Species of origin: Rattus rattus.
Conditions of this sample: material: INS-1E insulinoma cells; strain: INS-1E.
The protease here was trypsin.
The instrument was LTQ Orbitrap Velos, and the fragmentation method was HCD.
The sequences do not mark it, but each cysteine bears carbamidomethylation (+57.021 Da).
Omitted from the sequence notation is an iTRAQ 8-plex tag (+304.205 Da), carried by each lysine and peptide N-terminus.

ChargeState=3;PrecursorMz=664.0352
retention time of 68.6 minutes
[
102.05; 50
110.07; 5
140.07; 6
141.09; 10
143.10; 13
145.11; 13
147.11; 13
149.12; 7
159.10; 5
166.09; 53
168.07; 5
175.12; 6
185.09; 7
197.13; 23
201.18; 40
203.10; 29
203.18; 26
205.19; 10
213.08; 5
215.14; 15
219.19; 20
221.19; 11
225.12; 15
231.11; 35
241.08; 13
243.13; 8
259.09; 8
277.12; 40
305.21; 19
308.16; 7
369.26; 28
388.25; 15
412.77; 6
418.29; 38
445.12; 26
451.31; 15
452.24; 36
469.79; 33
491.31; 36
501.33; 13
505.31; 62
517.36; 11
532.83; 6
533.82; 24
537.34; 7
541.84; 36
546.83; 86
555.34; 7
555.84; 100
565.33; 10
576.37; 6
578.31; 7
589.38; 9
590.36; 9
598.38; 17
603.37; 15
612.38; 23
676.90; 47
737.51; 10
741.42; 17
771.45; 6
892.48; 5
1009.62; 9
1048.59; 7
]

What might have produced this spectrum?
{"KSGGATIEELTEF": "99%"}

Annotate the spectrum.
555.84 (b6++); 546.83 (b6-H2O++); 505.31 (b5++); 166.09 (y1); 102.05 (imm E); 676.90 (b8++); 277.12 (y2-H2O); 469.79 (b4++); 369.26 (b1++); 197.13 (int(TI-H2O)); 612.38 (b7++); 305.21 (whole tag); 741.42 (b9++); 215.14 (int(TI)); 603.37 (b7-H2O++); 225.12 (int(IE-H2O)); 241.08 (int(EE-H2O)); 737.51 (b1); 1009.62 (b5); 243.13 (int(IE)); 259.09 (int(EE)); 412.77 (b2++)

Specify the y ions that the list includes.
y1.

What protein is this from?
SON DNA and RNA binding protein (Son, A0A8I6A372, Rattus norvegicus), residues 2116 to 2128.

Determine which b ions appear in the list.
b1, b2, b4, b5, b6, b7, b8 and b9.